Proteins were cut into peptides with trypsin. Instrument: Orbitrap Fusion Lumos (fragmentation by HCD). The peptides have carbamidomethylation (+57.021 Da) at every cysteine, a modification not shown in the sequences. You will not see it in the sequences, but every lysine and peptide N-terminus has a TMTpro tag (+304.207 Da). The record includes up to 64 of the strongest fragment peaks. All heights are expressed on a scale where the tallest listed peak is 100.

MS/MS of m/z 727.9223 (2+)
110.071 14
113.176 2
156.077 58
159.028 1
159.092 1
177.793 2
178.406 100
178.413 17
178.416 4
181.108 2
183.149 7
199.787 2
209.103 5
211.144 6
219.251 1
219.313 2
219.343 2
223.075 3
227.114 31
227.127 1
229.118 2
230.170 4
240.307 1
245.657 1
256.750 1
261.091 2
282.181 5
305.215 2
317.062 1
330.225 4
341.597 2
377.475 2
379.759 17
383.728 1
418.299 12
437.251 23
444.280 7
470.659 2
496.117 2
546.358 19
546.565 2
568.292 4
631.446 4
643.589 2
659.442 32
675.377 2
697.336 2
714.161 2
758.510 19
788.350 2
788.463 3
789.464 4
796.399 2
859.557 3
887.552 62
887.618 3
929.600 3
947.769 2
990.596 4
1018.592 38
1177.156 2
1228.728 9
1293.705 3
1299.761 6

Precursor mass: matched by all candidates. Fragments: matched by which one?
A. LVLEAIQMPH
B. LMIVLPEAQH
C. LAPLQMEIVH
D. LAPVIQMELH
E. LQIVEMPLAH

Option E.

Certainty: 99%
Identified fragments:
y1: 156.077
y2: 227.114
y4: 437.251
y5: 568.292
y6: 697.336
y7: 796.399
b1: 418.299
b2: 546.358
b3: 659.442
b4: 758.510
b5: 887.552
b6: 1018.592
b8: 1228.728
b9: 1299.761
y2-18: 209.103
a3: 631.446
a5: 859.557
a6: 990.596
internal PL-28: 183.149
internal PL: 211.144
internal VE: 229.118
internal EM: 261.091
internal PLA: 282.181
immonium H: 110.071
tag ion: 305.215